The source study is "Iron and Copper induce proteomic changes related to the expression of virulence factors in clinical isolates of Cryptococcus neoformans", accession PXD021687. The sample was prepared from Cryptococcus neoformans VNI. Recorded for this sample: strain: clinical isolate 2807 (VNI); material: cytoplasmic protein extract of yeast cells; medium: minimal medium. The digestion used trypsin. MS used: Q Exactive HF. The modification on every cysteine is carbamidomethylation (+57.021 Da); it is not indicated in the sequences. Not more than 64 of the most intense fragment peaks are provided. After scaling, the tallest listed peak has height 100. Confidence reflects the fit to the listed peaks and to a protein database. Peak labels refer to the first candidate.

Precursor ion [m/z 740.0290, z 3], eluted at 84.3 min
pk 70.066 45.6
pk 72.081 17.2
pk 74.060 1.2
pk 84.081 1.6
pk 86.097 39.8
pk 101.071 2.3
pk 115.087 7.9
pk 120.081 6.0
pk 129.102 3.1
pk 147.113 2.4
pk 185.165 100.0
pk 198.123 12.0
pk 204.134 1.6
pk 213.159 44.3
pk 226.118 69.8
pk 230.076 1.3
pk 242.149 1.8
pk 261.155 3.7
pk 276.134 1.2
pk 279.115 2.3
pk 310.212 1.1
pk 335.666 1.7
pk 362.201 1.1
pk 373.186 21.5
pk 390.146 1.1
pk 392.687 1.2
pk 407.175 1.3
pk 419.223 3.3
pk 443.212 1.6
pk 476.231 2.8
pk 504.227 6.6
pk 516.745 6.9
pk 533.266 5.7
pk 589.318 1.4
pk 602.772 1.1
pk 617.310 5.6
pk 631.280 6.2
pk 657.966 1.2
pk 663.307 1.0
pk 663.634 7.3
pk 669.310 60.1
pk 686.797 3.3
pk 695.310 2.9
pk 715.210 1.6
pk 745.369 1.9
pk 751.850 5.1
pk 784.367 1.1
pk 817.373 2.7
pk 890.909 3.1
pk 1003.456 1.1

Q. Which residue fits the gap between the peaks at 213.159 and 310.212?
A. The peaks are 97.053 apart, matching proline (P) with residue mass 97.053.

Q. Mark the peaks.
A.
y1 +K 147.113
y1^2 74.060
y2 +G 204.134
y3 +G 261.155
y4 +T 362.201
y5 +G 419.223
y6 +N 533.266
y7^2 +H 335.666
y8 +N 784.367
y8^2 392.687
y9^2 +T 443.212
y10^2 +F 516.745
y12^2 +GD 602.772
y13^2 +G 631.280
y14^2 +Q 695.310
y15^2 +L 751.850
y16^2 +M 817.373
y17^2 +F 890.909
y19^2 +PQ 1003.456
y19^3 669.310
b2 +VI 213.159
b3 +P 310.212
y1-18 129.102
y14-17^2 686.797
a2 185.165
internal PQ-28 198.123
internal PQ 226.118
internal GGD 230.076
internal LQ 242.149
internal QF 276.134
internal FM 279.115
internal PQF 373.186
internal QFM 407.175
internal PQFM 504.227
internal PQFML 617.310
internal PQFMLQ 745.369
imm. P 70.066
imm. V 72.081
imm. K-17 84.081
imm. L/I 86.097
imm. Q 101.071
imm. F 120.081

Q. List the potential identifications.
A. VIPQFMLQGGDFTNHNGTGGK - 99%